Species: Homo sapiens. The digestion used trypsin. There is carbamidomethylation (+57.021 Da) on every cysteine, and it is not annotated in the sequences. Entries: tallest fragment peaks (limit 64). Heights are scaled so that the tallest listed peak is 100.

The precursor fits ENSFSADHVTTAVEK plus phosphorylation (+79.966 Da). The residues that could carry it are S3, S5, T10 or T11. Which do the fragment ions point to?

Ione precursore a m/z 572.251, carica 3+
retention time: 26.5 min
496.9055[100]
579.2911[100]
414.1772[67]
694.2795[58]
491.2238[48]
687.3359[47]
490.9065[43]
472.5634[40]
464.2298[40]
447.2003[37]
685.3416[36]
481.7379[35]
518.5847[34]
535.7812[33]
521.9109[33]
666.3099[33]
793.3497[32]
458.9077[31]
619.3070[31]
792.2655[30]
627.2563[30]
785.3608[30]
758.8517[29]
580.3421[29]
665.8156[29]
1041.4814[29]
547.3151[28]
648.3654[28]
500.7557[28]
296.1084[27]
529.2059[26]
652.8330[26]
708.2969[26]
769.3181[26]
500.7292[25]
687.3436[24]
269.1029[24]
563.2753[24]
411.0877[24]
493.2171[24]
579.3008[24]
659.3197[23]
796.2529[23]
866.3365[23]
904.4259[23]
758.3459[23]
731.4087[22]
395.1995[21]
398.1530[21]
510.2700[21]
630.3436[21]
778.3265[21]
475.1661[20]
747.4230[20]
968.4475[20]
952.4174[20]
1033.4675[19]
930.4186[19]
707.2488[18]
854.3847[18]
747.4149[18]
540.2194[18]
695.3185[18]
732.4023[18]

The location is S3: ENS(ph)FSADHVTTAVEK. Take b3 at 411.0877, y11^2 at 579.2911 and y12^2 at 652.8330: this evidence fits S3 and not S5. Agreement with y10^2 at 535.7812, y11^2 at 579.2911 and y6 at 648.3654 is found for S3 but not for T10. The fragment evidence, y10^2 at 535.7812, y5 at 547.3151 and y11^2 at 579.2911, agrees with S3 but not with T11.

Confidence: 95%
Fragment ions:
ion	m/z
y11^2	579.2911
y13^3	491.2238
y13-98^2	687.3359
y10^2	535.7812
y14^2	793.3497
y5	547.3151
y6	648.3654
y12^2	652.8330
b3	411.0877
y6-18	630.3436
y7	747.4230